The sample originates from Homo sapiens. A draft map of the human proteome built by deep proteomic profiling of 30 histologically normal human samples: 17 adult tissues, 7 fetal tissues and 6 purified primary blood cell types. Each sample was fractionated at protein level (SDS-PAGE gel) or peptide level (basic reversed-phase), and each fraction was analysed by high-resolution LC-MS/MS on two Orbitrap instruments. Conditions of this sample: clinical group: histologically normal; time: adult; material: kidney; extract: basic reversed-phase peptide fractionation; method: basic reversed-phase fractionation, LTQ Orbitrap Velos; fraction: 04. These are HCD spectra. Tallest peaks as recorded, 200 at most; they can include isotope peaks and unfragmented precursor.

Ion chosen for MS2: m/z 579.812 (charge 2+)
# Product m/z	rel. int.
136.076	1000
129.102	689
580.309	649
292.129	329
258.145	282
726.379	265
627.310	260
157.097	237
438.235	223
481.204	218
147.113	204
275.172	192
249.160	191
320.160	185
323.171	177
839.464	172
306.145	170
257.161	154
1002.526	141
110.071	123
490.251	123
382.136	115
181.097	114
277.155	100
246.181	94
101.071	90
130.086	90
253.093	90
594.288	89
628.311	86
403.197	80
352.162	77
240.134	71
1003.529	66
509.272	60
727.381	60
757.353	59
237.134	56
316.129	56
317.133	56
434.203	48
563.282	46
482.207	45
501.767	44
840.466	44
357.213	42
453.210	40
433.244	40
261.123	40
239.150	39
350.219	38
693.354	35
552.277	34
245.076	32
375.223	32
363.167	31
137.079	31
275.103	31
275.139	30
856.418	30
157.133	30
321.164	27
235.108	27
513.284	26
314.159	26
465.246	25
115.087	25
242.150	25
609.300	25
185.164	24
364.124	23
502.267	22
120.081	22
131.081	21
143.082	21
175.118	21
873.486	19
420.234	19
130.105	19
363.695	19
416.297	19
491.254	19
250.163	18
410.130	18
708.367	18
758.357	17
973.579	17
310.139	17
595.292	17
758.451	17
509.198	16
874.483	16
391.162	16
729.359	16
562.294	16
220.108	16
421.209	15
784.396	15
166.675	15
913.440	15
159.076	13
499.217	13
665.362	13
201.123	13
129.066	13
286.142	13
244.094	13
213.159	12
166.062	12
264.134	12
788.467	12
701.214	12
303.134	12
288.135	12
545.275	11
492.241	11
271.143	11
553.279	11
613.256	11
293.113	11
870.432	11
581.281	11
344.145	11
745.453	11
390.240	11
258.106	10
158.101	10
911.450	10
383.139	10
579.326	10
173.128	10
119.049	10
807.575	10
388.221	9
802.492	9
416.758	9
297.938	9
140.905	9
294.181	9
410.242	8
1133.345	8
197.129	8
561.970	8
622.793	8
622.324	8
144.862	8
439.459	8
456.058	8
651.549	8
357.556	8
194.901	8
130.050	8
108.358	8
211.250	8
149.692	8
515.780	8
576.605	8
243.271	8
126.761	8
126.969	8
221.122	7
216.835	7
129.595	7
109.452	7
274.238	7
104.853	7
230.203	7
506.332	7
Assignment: (+43.01)-IYIVHDEVK
Estimated confidence: confident, 99%
Bonds covered: 8 of 8; Order not fixed by the main ion series: none
Fragment ions: imm. H 110.071, a1 129.102, y1-NH3 130.086, imm. Y 136.076, imm. Y M+1 137.079, y1 147.113, b1 157.097, b1 M+1 158.101, int IV-CO 185.164, int IV 213.159, int VH 237.134, int DE 245.076, y2 246.181, int YI-CO 249.160, int YI-CO M+1 250.163, int HD 253.093, int YI 277.155, y5++ 314.159, b2 320.160, b2 M+1 321.164, int DEV 344.145, int IVH 350.219, int VHD 352.162, y3-H2O 357.213, y6++ 363.695, int HDE-H2O 364.124, y3 375.223, int HDE 382.136, int HDE M+1 383.139, y7++ 420.234, b3 433.244, int IVHD 465.246, int VHDE 481.204, int VHDE M+1 482.207, y4 490.251, y4 M+1 491.254, y8++ 501.767, y8++ M+1 502.267, int YIVH 513.284, y5-H2O 609.300, y5 627.310, y5 M+1 628.311, y6-H2O 708.367, y6 726.379, y6 M+1 727.381, b6 784.396, y7 839.464, y7 M+1 840.466, b7 913.440, y8 1002.526, y8 M+1 1003.529